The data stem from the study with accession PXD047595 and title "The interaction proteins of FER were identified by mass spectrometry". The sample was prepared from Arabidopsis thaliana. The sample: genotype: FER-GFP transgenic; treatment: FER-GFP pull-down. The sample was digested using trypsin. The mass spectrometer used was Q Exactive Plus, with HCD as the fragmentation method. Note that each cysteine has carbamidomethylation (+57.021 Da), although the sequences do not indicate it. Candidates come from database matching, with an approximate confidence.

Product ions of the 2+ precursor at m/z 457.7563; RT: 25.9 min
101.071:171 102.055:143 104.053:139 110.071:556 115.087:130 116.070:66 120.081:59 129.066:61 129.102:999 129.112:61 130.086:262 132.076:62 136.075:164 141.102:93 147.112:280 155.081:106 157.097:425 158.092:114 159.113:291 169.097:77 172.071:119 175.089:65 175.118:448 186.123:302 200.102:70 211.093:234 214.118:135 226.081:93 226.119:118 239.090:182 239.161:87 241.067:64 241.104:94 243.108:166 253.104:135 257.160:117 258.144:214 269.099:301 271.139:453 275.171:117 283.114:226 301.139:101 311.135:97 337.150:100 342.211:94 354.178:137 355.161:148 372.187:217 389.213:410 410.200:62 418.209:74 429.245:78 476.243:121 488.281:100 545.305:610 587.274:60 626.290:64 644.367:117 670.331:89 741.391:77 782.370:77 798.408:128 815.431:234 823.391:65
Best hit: VGNVGVNQK, secure, 99%
Modifications: none; Chemical formula: C38H67N13O13; Calculated monoisotopic mass: 913.4981 Da; Mass error: -0.1 ppm; Intensity explained: 51%; Residues whose order the peaks leave open: none
Fragment assignments: 129.102 is a2 | 545.305 is y5 | 271.139 is b3 | 157.097 is b2 | 389.213 is y3 | 186.123 is internal-NV-CO | 147.112 is y1 | 130.086 is y1-NH3 | 815.431 is y8 | 372.187 is y3-NH3 | 258.144 is y2-NH3 | 101.071 is immonium Q | 243.108 is internal-NQ | 214.118 is internal-NV | 798.408 is y8-NH3 | 172.071 is internal-GN | 644.367 is y6 | 275.171 is y2 | 257.160 is y2-H2O | 488.281 is y4 | 741.391 is y7-NH3 | 410.200 is b5-NH3